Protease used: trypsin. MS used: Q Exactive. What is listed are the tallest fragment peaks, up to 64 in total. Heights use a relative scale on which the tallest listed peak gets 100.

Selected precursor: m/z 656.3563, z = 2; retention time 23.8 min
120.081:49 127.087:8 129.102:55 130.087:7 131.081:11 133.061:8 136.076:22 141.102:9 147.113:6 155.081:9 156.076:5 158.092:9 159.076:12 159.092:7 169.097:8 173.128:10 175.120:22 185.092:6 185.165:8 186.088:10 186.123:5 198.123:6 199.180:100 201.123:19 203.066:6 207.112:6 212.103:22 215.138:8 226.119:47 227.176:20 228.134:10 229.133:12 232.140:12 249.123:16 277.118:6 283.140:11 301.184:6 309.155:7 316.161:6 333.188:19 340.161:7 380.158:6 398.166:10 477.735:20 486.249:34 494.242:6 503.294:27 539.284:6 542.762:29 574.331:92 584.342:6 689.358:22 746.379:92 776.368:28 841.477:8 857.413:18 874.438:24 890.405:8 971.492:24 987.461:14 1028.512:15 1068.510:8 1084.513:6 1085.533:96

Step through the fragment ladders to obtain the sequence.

In neutral form, the 2+ precursor at m/z 656.3563 has a mass of 1310.698 Da.

Starting from water plus a proton (19.018), the y series reads from the C-terminus:
y1 175.120: +156.102 = R
y2 232.140: +57.020 = G
y3 333.188: +101.048 = T
y5 503.294: +170.106 = possibly A + V, or G + L/I (order not shown)
y6 574.331: +71.037 = A
y7 689.358: +115.027 = D
y8 746.379: +57.021 = G
y9 874.438: +128.059 = Q
y10 971.492: +97.054 = P
y11 1028.512: +57.020 = G
y12 1085.533: +57.021 = G
Gap from the last y ion to MH+: 226.17 = a mass that would fit L/I + L/I

Putting the steps together: <gap 226.17>GGPQGDA<gap 170.106>TGR. This is not a full sequence.

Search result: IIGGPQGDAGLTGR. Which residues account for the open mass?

II weighs 226.168, for the gap of 226.17.
GL weighs 170.106, for the gap of 170.106.
Calculated mass 1310.694 Da; observed 1310.698 Da.

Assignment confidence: confident
Labelled peaks: 199.18 = a2; 1085.53 = y12; 746.38 = y8; 574.33 = y6; 226.12 = internal PQ; 486.25 = y10(2+); 503.29 = y5; 971.49 = y10; 874.44 = y9; 689.36 = y7; 175.12 = y1; 212.10 = internal GGP; 477.74 = y10-17(2+); 227.18 = b2; 333.19 = y3; 857.41 = y9-17; 1028.51 = y11; 232.14 = y2; 159.08 = internal TG; 283.14 = internal GPQ; 131.08 = internal TG-28; 228.13 = internal IGG; 186.09 = internal QG; 398.17 = internal PQGD; 155.08 = internal GP; 158.09 = y1-17; 215.14 = internal LT; 127.09 = internal GP-28; 1068.51 = y12-17; 340.16 = internal GGPQ; 198.12 = internal PQ-28; 316.16 = y3-17